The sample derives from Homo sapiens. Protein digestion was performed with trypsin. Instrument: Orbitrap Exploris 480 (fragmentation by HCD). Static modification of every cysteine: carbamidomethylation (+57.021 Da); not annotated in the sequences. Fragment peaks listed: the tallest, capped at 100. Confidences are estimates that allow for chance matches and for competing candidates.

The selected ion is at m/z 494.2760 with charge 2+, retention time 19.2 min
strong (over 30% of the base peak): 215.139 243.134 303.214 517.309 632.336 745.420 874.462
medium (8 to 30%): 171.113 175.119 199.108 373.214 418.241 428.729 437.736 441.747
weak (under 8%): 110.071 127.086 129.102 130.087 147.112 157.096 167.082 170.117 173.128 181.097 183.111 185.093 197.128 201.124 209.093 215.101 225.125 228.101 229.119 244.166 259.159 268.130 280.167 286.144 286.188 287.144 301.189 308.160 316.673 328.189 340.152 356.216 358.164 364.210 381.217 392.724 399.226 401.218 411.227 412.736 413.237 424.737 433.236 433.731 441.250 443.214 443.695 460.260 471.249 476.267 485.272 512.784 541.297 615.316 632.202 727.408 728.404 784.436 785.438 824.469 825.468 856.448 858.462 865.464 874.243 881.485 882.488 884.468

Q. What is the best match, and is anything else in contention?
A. LELDVDKR [very high]

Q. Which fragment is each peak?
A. 175.119: y1; 303.214: y2; 418.241: y3; 517.309: y4; 259.159: y4^2; 632.336: y5; 316.673: y5^2; 745.420: y6; 373.214: y6^2; 874.462: y7; 437.736: y7^2; 243.134: b2; 356.216: b3; 471.249: b4; 286.188: y2-NH3; 401.218: y3-NH3; 615.316: y5-NH3; 308.160: y5-NH3^2; 727.408: y6-H2O; 364.210: y6-H2O^2; 856.448: y7-H2O; 428.729: y7-H2O^2; 225.125: b2-H2O; 215.139: a2; 485.272: precursor-H2O^2; 201.124: internal LD-CO; 215.101: internal DV; 229.119: internal LD; 328.189: internal LDV; 340.152: internal ELD-H2O; 358.164: internal ELD; 443.214: internal LDVD

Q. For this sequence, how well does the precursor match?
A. The m/z calculates to 494.2771, so the error is -2.2 ppm.

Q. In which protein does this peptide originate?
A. Mitogen-activated protein kinase 13 (MAPK13, O15264), residues 289 to 296.